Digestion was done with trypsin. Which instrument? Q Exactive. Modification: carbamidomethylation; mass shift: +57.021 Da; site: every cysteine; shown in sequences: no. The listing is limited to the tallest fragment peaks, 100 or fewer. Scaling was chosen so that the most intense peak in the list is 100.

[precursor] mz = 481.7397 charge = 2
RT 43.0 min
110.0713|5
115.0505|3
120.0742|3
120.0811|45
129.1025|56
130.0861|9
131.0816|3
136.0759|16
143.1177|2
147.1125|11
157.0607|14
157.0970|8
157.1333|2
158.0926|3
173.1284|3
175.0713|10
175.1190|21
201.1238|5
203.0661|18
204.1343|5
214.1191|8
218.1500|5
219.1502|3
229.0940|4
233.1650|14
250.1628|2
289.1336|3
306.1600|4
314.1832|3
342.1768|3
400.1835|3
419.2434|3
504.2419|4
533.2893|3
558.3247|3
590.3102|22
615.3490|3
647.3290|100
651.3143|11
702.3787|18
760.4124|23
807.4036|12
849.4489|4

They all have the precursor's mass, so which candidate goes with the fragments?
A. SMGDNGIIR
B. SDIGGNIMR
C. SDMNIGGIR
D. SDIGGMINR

SDIGGNIMR, choice B.

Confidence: 99%
Fragment assignments:
  647.3290 y6
  760.4124 y7
  590.3102 y5
  175.1190 y1
  203.0661 b2
  175.0713 a2
  306.1600 y2
  229.0940 internal GGN
  533.2893 y4
  419.2434 y3
  115.0505 internal GG
  342.1768 internal IGGN
  289.1336 y2-NH3
  158.0926 y1-NH3